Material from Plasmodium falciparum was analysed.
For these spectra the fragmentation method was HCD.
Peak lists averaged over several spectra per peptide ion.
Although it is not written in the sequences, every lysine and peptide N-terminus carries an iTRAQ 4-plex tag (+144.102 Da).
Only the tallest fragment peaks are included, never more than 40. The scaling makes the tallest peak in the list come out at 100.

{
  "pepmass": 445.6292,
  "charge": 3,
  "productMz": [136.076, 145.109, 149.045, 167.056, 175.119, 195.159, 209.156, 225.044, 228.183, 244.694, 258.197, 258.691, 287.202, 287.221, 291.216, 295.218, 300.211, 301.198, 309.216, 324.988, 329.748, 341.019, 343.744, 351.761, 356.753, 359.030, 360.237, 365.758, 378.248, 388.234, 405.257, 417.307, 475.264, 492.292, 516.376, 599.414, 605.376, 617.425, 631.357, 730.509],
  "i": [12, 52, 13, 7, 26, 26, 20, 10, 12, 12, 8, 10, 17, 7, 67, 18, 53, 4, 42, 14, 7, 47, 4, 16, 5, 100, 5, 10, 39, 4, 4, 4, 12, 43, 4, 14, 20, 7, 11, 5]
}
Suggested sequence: KVTIINSK - 99%
PTMs: only the fixed ones | Chemical formula: C52[13C]9H111N14[15N]3O15 | Share of listed intensity explained: 52% | Order not shown by the fragments: none
Peak annotations: y1 (291.216) | y2 (378.248) | y3 (492.292) | y4 (605.376) | b1 (417.307) | b1(2+) (209.156) | b2 (516.376) | b2(2+) (258.691) | b3 (617.425) | b3(2+) (309.216) | b4 (730.509) | b4(2+) (365.758) | y2-H2O (360.237) | y3-NH3 (475.264) | b3-H2O (599.414) | b3-H2O(2+) (300.211) | b4-H2O(2+) (356.753) | tag ion (145.109)